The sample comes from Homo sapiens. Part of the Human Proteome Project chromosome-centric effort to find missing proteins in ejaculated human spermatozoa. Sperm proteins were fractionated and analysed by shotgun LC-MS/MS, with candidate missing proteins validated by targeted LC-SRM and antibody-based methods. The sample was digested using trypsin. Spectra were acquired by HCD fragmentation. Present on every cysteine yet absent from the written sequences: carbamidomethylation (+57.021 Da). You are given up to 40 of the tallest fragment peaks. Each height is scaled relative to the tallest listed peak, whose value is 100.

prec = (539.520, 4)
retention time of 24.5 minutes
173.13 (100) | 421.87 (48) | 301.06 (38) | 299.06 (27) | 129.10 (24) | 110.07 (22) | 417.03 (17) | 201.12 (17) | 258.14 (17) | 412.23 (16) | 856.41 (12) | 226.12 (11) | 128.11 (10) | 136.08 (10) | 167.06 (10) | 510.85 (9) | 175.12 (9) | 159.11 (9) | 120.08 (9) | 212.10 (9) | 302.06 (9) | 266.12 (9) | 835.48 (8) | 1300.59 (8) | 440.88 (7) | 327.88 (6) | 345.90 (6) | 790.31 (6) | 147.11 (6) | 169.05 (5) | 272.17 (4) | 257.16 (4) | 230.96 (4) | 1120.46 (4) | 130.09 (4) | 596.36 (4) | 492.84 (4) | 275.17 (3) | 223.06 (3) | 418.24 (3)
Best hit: SIGSVSCDGRDVSPNVIHQK, 90%
Modifications: only the fixed ones
Elemental formula: C88H147N29O32S
Share of listed intensity explained: 45%
Bond coverage: 7 of 19
Protein: Tetraspanin-16 (TSPAN16, Q9UKR8)
Neutral mass: 2154.051 Da
Order not shown by the fragments: S1-I2, S4-V5, S6-S13, P14-I17
Ions assigned: imm H at 110.07 | y1-H2O at 129.10 | y1-NH3 at 130.09 | y1 at 147.11 | a2 at 173.13 | b2 at 201.12 | y2-H2O at 257.16 | b3 at 258.14 | y2 at 275.17 | y3 at 412.23 | y7^2+ at 418.24 | y7 at 835.48 | y15^2+ at 856.41